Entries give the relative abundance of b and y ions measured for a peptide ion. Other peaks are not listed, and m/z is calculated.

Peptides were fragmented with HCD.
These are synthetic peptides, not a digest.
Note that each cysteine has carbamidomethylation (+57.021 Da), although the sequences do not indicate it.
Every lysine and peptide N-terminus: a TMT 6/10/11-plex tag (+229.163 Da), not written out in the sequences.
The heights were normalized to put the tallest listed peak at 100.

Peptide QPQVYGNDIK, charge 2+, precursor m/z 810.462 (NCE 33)
MZ 358.229 INT 100 b1 | MZ 376.276 INT 25 y1 | MZ 455.282 INT 2 b2
MZ 489.360 INT 41 y2 | MZ 583.340 INT 11 b3 | MZ 604.387 INT 5 y3
MZ 631.851 INT 9 y9^2+ | MZ 682.409 INT 11 b4 | MZ 718.430 INT 3 y4
MZ 775.451 INT 14 y5 | MZ 845.472 INT 5 b5 | MZ 902.493 INT 1 b6
MZ 938.514 INT 16 y6 | MZ 1016.536 INT 2 b7 | MZ 1037.583 INT 7 y7
MZ 1131.563 INT 10 b8 | MZ 1165.641 INT 1 y8 | MZ 1244.647 INT 3 b9
MZ 1262.694 INT 29 y9

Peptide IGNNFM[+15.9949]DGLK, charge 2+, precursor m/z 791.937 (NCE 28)
MZ 343.254 INT 30 b1 | MZ 376.276 INT 30 y1 | MZ 400.276 INT 5 b2
MZ 489.360 INT 4 y2 | MZ 514.319 INT 9 b3 | MZ 546.381 INT 100 y3
MZ 628.362 INT 10 b4 | MZ 661.408 INT 8 y4 | MZ 775.430 INT 9 b5
MZ 808.444 INT 3 y5 | MZ 922.465 INT 2 b6 | MZ 955.512 INT 2 y6
MZ 1037.492 INT 30 b7 | MZ 1069.555 INT 2 y7 | MZ 1183.598 INT 2 y8
MZ 1207.598 INT 5 b9 | MZ 1240.619 INT 7 y9

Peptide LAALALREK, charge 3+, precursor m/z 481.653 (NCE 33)
MZ 253.163 INT 14 y2^2+ | MZ 331.213 INT 6 y3^2+ | MZ 343.254 INT 29 b1
MZ 376.276 INT 57 y1 | MZ 387.755 INT 9 y4^2+ | MZ 414.291 INT 20 b2
MZ 423.274 INT 6 y5^2+ | MZ 469.821 INT 46 b7^2+ | MZ 479.816 INT 3 y6^2+
MZ 485.328 INT 63 b3 | MZ 505.318 INT 100 y2 | MZ 515.335 INT 14 y7^2+
MZ 534.342 INT 14 b8^2+ | MZ 550.853 INT 66 y8^2+ | MZ 598.413 INT 57 b4
MZ 669.450 INT 66 b5 | MZ 782.534 INT 9 b6